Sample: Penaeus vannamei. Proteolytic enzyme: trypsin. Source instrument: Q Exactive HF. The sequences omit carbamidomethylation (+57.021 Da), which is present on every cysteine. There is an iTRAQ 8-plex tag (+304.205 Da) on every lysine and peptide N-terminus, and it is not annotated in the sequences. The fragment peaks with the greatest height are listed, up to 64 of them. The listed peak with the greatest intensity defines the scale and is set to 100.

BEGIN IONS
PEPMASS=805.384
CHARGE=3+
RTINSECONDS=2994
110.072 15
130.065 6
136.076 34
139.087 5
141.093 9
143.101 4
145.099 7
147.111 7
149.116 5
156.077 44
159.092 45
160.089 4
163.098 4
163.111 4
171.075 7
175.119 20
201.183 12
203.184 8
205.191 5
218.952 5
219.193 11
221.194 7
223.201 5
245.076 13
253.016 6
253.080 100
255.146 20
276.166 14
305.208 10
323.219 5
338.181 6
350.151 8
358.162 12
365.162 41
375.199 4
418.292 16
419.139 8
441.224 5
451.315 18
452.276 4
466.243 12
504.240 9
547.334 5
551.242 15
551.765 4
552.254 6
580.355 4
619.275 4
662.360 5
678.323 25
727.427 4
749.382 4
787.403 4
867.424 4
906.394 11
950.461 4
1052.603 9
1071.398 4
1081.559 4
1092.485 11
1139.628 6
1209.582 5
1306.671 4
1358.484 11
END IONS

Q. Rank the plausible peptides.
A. LEDSSNSTAIWTWDEAER, probability 0.99

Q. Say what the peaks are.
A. 159.092 is immonium W, 175.119 is y1+, 418.292 is b1+, 1092.485 is y8+, 906.394 is y7+, 504.240 is y4+, 547.334 is b2+, 1209.582 is b9+, 662.360 is b3+, 619.275 is y5+, 375.199 is y3+, 950.461 is b6+

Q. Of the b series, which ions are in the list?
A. b1, b2, b3, b6 and b9.

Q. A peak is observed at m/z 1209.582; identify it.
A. m/z 1209.582 is due to b9+, that is, the first 9 residues (LEDSSNSTA), charge 1+.

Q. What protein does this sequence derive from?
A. Peptidase M60 domain-containing protein (C7M84_015210, A0A423SR80), residues 214 to 231; it is shared, with other genes numbering 1.

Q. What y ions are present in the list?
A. y1, y3, y4, y5, y7 and y8.